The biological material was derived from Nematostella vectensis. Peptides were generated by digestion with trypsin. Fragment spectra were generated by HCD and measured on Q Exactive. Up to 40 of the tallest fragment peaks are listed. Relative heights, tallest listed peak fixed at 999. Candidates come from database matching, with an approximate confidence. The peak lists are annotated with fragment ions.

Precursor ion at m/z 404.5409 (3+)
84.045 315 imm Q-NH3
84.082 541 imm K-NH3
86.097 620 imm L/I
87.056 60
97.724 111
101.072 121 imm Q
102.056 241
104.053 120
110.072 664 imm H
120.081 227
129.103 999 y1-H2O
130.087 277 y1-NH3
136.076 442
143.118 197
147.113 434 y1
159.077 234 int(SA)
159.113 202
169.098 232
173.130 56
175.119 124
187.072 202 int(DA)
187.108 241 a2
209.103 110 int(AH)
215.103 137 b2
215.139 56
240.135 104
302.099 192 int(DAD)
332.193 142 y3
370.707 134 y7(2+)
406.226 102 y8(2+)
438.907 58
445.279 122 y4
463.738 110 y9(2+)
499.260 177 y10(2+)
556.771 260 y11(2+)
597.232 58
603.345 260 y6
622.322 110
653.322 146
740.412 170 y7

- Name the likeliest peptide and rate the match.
  VDADAHSALGQK (confidence 99%)

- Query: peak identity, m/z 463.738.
  m/z 463.738 is due to y9(2+), that is, the last 9 residues (DAHSALGQK), charge 2+.